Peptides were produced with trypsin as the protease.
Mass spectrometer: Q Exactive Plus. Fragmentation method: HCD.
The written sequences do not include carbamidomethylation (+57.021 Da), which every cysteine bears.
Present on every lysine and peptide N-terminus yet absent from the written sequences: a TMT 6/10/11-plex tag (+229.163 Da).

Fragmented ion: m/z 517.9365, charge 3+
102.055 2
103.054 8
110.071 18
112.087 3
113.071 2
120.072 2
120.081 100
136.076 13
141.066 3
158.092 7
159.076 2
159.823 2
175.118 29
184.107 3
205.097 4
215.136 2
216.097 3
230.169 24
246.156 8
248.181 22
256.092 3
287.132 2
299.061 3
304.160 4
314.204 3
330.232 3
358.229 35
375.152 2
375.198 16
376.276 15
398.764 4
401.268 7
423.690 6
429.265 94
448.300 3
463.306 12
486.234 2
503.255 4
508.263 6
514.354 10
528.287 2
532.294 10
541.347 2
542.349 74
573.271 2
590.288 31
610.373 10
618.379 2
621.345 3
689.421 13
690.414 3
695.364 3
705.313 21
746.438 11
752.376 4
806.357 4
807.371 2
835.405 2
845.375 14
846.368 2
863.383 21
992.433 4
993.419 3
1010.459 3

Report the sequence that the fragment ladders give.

Since the precursor at m/z 517.9365 has charge 3+, its neutral mass is 1550.788 Da.

y ladder, read from the C-terminal end, beginning with water plus a proton (19.018):
y1 175.118: +156.100 = R
y2 304.160: +129.042 = E
y3 375.198: +71.038 = A
y4 503.255: +128.057 = Q
y5 590.288: +87.033 = S
y6 705.313: +115.025 = D
y7 806.357: +101.044 = T
y8 863.383: +57.026 = G
y9 1010.459: +147.076 = F
Remaining mass between the last y ion and MH+: 541.34 = a gap that this step does not resolve

b ladder as read from the N-terminus, with a proton (1.007) as the base:
b1 358.229: +357.222 = Q with the terminal +229.16
b2 429.265: +71.036 = A
b3 542.349: +113.084 = L/I
b4 689.421: +147.072 = F
b5 746.438: +57.017 = G

Match = QALFGTDSQAER, mass (calc.) = 1550.789 Da. The masses do not tell L from I, so that choice is not read from the ladders.

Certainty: near certain
Assignments: [(102.055, "imm(E)"), (112.087, "imm(R-NH3)"), (120.081, "imm(F)"), (141.066, "int GT-H2O"), (158.092, "y1-NH3"), (159.076, "int GT"), (175.118, "y1"), (205.097, "int FG"), (216.097, "int SQ"), (230.169, "intact tag"), (287.132, "y2-NH3"), (304.160, "y2"), (330.232, "a1"), (358.229, "b1"), (375.198, "y3"), (401.268, "a2"), (429.265, "b2"), (486.234, "y4-NH3"), (503.255, "y4"), (514.354, "a3"), (542.349, "b3"), (590.288, "y5"), (689.421, "b4"), (705.313, "y6"), (746.438, "b5"), (806.357, "y7"), (845.375, "y8-H2O"), (863.383, "y8"), (992.433, "y9-H2O"), (993.419, "y9-NH3"), (1010.459, "y9")]